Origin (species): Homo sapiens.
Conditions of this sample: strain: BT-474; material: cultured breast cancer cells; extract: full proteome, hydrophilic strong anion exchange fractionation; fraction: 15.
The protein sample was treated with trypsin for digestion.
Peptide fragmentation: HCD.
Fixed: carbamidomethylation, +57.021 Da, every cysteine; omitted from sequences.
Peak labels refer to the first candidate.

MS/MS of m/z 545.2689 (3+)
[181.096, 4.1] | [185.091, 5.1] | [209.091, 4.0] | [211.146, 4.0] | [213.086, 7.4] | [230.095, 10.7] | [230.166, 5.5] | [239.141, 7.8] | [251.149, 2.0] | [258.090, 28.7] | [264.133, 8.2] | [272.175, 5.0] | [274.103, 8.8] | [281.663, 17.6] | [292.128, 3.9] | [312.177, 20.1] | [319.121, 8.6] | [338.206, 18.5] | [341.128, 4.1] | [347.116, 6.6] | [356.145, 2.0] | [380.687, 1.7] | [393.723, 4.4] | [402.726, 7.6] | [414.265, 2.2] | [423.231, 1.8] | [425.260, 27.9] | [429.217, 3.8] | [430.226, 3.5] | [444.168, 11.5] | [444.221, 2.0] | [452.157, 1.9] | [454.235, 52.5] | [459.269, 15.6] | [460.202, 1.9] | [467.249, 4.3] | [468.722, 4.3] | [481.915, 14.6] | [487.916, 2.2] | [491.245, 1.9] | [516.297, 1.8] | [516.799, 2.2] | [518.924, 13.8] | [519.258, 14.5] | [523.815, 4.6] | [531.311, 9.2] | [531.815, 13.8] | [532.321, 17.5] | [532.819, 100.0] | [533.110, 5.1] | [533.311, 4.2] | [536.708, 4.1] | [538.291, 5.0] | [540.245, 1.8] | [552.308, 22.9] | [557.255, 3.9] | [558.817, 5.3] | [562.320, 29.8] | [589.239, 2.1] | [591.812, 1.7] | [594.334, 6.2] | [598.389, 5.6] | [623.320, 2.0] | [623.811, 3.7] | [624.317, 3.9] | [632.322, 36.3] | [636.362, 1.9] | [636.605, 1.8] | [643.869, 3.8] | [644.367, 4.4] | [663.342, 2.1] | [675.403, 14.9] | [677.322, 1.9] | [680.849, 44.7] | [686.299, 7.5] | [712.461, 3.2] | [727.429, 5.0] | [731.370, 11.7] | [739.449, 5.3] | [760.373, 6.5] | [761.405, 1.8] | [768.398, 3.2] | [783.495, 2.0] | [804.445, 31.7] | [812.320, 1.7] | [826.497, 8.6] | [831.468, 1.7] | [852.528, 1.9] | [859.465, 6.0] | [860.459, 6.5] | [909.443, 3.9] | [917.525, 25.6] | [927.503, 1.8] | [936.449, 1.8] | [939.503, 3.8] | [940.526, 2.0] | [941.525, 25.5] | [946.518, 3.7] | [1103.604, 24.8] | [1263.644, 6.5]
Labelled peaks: y2 = 312.177, y3 = 425.260, y4 = 562.320, y4(2+) = 281.663, y5 = 675.403, y5(2+) = 338.206, y6 = 804.445, y6(2+) = 402.726, y7 = 917.525, y7(2+) = 459.269, y8 = 1103.604, y8(2+) = 552.308, y9 = 1263.644, y9(2+) = 632.322, y10(2+) = 680.849, y10(3+) = 454.235, y11(2+) = 731.370, y11(3+) = 487.916, b2 = 274.103, y6-H2O(2+) = 393.723, y9-H2O(2+) = 623.320, y9-NH3(2+) = 623.811, internal PCW = 444.168, internal CWI = 460.202, internal PCWI = 557.255, internal CWIE = 589.239, internal PCWIE = 686.299, y9-NH3(2+) M+1 = 624.317
Putative peptide: (carb)-ETPCWIEIHLHR
P(correct): 99%
Not ruled out: none
Molecular formula: C72H108N22O20S
Calculated monoisotopic mass: 1632.7831 Da
Intensity explained: 49%
Bonds covered: 10 of 11
Species: Homo sapiens